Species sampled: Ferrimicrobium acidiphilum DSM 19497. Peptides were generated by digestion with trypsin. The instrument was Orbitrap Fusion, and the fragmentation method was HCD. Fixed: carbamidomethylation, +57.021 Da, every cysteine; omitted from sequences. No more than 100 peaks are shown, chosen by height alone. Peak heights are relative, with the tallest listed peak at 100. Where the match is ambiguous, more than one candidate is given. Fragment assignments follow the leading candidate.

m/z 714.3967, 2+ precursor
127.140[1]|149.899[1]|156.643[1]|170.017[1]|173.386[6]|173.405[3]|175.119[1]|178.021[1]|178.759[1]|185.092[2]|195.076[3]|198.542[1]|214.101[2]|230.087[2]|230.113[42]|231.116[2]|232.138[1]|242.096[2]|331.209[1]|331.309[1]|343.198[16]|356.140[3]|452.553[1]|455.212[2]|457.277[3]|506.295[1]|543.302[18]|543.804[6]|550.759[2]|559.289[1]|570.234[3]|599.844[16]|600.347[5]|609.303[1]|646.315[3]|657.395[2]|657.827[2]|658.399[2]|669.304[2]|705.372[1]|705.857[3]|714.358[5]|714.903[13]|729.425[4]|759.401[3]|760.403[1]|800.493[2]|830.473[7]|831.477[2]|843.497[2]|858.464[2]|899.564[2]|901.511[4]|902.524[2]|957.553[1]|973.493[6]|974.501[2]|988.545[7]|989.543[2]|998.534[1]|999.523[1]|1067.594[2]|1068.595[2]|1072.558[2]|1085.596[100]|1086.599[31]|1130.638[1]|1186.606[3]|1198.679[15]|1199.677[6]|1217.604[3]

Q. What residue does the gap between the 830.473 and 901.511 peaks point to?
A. The interval measures 71.038 and matches alanine (A), residue mass 71.037.

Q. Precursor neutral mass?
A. 1426.779 Da, where the mass equals 2 times (m/z − 1.00728).

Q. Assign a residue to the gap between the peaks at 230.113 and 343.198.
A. The spacing of 113.085 matches leucine or isoleucine (L/I), whose residue mass is 113.084.

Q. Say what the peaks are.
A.
  175.12 y1
  331.21 y3
  729.43 y7
  830.47 y8
  901.51 y9
  988.55 y10
  1085.60 y11
  543.30 y11^2
  1198.68 y12
  599.84 y12^2
  230.11 b2
  343.20 b3
  1067.59 y11-H2O
  185.09 internal-PS
  231.12 b2+i
  543.80 y11^2+i
  600.35 y12^2+i
  831.48 y8+i
  989.54 y10+i
  1068.60 y11-H2O+i
  1086.60 y11+i
  1199.68 y12+i

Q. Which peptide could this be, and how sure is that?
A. TQLPSATADVLGVR
Match confidence: 99%